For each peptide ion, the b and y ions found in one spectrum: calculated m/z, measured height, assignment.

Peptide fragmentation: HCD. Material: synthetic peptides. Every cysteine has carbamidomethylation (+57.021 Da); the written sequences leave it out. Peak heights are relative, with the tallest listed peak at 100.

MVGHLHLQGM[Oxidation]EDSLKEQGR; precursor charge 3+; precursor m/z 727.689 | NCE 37
175.119: 41% = y1, 231.116: 10% = b2, 232.140: 16% = y2, 309.172: 23% = y5++, 360.199: 67% = y3, 409.230: 17% = y7++, 425.197: 36% = b4, 458.745: 20% = b8++, 489.242: 85% = y4, 538.281: 30% = b5,
617.337: 100% = y5, 633.293: 16% = y11++, 675.340: 38% = b6, 730.421: 32% = y6, 788.424: 23% = b7, 817.453: 71% = y7, 822.394: 17% = y14++, 916.482: 14% = b8, 932.480: 41% = y8, 975.976: 9% = y17++,
1061.522: 38% = y9, 1265.579: 16% = y11

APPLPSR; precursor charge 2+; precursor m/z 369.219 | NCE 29
169.097: 15% = b2, 175.119: 4% = y1, 266.150: 2% = b3, 285.174: 5% = y5++, 333.700: 21% = y6++, 359.204: 14% = y3, 472.288: 5% = y4, 569.341: 100% = y5, 666.393: 2% = y6

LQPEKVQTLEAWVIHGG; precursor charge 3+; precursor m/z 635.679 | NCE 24
242.150: 34% = b2, 270.120: 4% = y3, 383.204: 2% = y4, 482.272: 3% = y5, 668.352: 3% = y6, 719.396: 2% = y13++, 739.389: 3% = y7, 832.444: 100% = y15++, 868.431: 4% = y8, 1210.621: 1% = y11